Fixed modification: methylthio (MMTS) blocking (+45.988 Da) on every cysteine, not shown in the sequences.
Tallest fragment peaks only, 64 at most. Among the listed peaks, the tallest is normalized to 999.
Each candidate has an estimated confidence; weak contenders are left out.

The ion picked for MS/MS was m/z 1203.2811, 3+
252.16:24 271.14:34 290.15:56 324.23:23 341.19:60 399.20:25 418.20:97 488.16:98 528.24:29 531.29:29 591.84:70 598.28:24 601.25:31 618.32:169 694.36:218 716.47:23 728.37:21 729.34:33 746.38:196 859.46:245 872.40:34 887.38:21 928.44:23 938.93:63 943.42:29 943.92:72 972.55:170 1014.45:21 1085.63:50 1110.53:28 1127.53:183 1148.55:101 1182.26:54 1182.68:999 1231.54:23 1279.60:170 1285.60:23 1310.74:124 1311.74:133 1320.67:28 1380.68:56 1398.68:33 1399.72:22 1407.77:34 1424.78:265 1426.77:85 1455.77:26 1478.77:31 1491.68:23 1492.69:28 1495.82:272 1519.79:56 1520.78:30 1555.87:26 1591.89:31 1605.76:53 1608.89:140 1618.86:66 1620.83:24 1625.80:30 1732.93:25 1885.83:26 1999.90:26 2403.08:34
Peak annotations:
| m/z | ion |
|---|---|
| 694.36 | b6 |
| 1279.60 | b11 |
| 1148.55 | b10 |
| 1618.86 | y14 |
| 938.93 | b17(2+) |
| 341.19 | b3 |
| 1519.79 | y13 |
| 1625.80 | y29-NH3(2+) |
| 1320.67 | y11 |
| 1492.69 | b13+i |
| 716.47 | y6 |
| 1491.68 | b13 |
Peptide matches:
* [Acetyl]-AARPQQPPMEMPDLSNAIVAQDEM[Oxidation]GRPFIIVK	90%
Mods: acetylation on the N-terminus and oxidation on M24; Calculated monoisotopic mass: 3606.7997 Da; Mass error: +6.0 ppm; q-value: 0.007; Protein: T-complex protein 1 subunit epsilon (CCT5, P40413); Order not shown by the fragments: A1-R3, P4-Q6, P7-E10, P12-D13, L14-A17, A20-Q21, D22-R26, P27-K32

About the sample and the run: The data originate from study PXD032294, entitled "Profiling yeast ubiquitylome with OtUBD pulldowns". Species sampled: Saccharomyces cerevisiae. Sample conditions: material: whole cell lysate, affinity pulldown eluate; medium: YPD; time: mid-exponential phase. Digested with trypsin. Mass spectrometer used: Q Exactive.